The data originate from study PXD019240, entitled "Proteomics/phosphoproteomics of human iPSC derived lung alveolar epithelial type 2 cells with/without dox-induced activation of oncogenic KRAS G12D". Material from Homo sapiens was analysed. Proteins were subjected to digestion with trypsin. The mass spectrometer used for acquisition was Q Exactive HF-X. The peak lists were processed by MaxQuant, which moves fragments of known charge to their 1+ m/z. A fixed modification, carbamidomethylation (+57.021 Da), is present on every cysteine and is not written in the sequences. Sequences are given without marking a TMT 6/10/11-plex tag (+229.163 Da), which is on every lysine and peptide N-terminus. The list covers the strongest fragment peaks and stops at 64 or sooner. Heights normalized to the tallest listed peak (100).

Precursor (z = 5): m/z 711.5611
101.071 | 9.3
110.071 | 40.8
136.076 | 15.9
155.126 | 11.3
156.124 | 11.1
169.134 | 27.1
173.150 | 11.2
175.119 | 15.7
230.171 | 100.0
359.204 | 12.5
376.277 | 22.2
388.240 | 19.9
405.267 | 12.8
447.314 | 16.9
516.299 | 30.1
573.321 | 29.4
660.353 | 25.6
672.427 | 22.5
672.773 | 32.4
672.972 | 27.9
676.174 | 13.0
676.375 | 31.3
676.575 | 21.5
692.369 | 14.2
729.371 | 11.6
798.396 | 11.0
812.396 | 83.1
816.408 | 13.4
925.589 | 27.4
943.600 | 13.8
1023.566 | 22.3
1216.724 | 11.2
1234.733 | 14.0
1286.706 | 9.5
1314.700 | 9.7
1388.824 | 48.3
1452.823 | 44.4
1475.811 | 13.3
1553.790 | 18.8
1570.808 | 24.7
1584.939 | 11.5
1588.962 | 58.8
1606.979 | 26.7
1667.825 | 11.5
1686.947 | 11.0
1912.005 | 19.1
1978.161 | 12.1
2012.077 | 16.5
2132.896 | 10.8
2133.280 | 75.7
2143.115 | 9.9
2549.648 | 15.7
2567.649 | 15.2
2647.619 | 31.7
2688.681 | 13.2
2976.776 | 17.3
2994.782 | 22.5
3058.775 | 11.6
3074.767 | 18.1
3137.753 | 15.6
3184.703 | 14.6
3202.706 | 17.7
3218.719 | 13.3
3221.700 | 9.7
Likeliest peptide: IS(ph)SKS(ph)PGHMVILDQTKGDHCRPSR (45%) / ISS(ph)KS(ph)PGHMVILDQTKGDHCRPSR (30%) / IS(ph)S(ph)KSPGHMVILDQTKGDHCRPSR (10%)
The peaks do not settle the modification site.
Protein: SAFB-like transcription modulator (SLTM, Q9NWH9)
Matched peaks under the best match: y1 = 175.12, y3 = 359.20, y6 = 812.40, y11 = 1570.81, y14 = 1912.01, y11-NH3 = 1553.79, y12-H2O = 1667.83, b5-H3PO4 = 1023.57, b8-H3PO4 = 1314.70, imm Q = 101.07, imm H = 110.07, whole tag = 230.17